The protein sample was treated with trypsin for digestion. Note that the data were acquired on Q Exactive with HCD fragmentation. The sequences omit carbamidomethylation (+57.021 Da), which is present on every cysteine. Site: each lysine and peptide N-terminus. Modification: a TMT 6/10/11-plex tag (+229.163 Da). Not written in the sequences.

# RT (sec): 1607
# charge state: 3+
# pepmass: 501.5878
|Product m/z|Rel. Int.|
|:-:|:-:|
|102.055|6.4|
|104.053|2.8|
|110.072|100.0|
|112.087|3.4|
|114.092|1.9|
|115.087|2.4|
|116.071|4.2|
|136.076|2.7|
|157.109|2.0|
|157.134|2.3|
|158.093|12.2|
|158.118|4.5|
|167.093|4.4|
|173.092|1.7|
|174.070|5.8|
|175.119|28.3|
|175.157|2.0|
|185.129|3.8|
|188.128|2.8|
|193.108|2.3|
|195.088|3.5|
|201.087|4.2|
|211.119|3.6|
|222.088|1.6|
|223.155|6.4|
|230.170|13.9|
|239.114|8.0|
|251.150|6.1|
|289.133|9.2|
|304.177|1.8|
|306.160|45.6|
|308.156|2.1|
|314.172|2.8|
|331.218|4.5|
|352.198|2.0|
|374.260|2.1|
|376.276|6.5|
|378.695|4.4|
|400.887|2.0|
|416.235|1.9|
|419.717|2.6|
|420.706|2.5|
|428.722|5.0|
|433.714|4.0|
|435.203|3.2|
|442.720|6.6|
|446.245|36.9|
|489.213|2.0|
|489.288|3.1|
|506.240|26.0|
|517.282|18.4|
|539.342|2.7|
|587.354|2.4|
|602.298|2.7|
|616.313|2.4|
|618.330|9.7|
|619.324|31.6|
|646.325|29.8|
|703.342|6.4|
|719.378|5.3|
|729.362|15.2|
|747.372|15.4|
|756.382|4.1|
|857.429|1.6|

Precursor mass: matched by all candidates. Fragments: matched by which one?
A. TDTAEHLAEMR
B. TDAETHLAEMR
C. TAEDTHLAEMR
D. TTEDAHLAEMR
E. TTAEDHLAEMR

The answer is TDAETHLAEMR, option B.

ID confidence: secure, 99%
Labelled peaks:
102.055,Imm-E
104.053,Imm-M
110.072,Imm-H
112.087,Imm-R-NH3
157.109,y(1)-H2O
157.134,LA-CO internal
158.093,y(1)-NH3
173.092,AE-CO internal
175.119,y(1)
185.129,LA internal
201.087,AE internal
211.119,TH-CO internal
223.155,HL-CO internal
230.170,intact tag
239.114,TH internal
251.150,HL internal
289.133,y(2)-NH3
306.160,y(2)
314.172,LAE internal
331.218,b(1)
352.198,THL internal
378.695,y(6)^2
420.706,y(7)-NH3^2
433.714,b(6)-H2O^2
435.203,y(3)
442.720,b(6)^2
446.245,b(2)
489.213,y(4)-NH3
489.288,a(3)
506.240,y(4)
517.282,b(3)
602.298,y(5)-NH3
618.330,a(4)
619.324,y(5)
646.325,b(4)
719.378,a(5)
729.362,b(5)-H2O
747.372,b(5)
756.382,y(6)
857.429,y(7)